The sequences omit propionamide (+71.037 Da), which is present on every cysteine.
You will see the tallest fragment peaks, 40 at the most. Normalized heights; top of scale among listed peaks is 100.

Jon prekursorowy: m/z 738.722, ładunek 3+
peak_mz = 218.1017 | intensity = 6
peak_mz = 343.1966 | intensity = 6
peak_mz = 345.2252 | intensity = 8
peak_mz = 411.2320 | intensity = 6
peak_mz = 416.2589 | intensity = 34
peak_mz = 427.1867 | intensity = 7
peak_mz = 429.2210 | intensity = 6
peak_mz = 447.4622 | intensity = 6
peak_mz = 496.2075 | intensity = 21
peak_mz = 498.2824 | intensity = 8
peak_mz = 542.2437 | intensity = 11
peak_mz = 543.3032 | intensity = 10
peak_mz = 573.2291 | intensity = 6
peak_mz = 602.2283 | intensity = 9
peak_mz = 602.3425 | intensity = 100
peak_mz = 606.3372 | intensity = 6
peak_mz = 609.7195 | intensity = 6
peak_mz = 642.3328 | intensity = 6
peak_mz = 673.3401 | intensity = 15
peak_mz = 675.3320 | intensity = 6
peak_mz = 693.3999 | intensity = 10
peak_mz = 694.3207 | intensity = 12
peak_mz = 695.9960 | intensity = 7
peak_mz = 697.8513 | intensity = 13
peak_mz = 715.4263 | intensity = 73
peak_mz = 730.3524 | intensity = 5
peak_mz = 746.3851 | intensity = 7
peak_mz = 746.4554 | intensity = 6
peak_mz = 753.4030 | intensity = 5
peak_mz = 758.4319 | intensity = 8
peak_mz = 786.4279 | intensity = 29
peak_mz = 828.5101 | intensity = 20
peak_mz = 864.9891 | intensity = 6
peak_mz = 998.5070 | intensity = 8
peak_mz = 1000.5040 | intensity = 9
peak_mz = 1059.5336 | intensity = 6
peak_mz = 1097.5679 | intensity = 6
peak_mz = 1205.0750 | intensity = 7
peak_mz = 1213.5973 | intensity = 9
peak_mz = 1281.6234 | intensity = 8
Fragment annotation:
- y3, 345.2252
- y4, 416.2589
- y5, 602.3425
- y6, 715.4263
- y7, 828.5101
- b6, 673.3401
- b7, 786.4279
- b9, 998.5070
- b10, 1097.5679
- a7, 758.4319
Assignment: LPVMTMIPDVDCLLWAIGR
Match probability: 99%
PTMs: only the fixed ones; Cleavages seen: 9 of 18; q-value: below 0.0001

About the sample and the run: Organism of origin: Homo sapiens. Cortex homogenised, sarkosyl-insoluble fraction isolated by ultracentrifugation, FASP trypsin digestion with acrylamide alkylation, C18 desalting; nanoElute C18 90 min gradient on timsTOF Pro in DDA-PASEF mode. The sample: material: cerebral cortex; clinical group: Alzheimer disease; extract: sarkosyl-insoluble fraction. The peptides result from digestion with trypsin. Analysis was carried out on timsTOF Pro.